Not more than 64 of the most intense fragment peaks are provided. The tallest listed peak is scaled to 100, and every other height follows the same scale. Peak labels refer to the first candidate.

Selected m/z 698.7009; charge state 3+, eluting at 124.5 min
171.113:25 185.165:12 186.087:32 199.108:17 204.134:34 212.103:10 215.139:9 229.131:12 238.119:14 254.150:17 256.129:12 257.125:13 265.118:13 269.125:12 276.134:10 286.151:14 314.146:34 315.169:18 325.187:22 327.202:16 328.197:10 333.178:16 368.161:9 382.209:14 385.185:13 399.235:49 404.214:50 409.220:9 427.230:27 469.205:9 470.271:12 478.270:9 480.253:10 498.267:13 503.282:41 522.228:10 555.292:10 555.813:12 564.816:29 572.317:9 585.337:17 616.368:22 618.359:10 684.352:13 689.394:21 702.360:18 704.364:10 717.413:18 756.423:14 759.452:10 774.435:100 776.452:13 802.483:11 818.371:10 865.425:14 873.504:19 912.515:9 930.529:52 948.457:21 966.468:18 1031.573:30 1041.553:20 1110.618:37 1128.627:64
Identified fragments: y8 = 774.435; y12 = 1128.627; y10 = 930.529; y4 = 404.214; a6 = 399.235; y5 = 503.282; y12-H2O = 1110.618; b5 = 314.146; y2 = 204.134; b3 = 186.087; y11 = 1031.573; y12^2 = 564.816; b6 = 427.230; internal GI = 171.113; y6 = 616.368; b11-H2O = 948.457; y9 = 873.504; y7 = 717.413; b9 = 702.360; b11 = 966.468; y3-H2O = 315.169; internal TP = 199.108; y3 = 333.178; internal PTG-H2O = 238.119; y8-H2O = 756.423; b10 = 865.425; a5 = 286.151; b7 = 498.267; b9-H2O = 684.352; b4 = 257.125; internal YT = 265.118; internal PTG = 256.129; y12-H2O^2 = 555.813; a4 = 229.131; a7 = 470.271; b7-H2O = 480.253; internal AGF = 276.134; b8 = 555.292; internal GFYT = 469.205; internal TL = 215.139; internal GFY = 368.161; y10-H2O = 912.515; b6-H2O = 409.220
Peptide: AGGAGIAGFYTPTGVGTLVAEGK - 99%
Calculated monoisotopic mass: 2093.0793 Da
Mass error: +0.7 ppm
Explained intensity: 78%
Backbone bonds with an ion: 19 of 22
Residues whose order the peaks leave open: A1-G3, G22-K23

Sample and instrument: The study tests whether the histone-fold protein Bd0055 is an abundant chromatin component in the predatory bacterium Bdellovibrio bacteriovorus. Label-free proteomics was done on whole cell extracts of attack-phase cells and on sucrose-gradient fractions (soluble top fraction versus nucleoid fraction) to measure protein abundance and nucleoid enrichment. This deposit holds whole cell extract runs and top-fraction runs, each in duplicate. Cleavage enzyme: trypsin. Peptides were fragmented with HCD.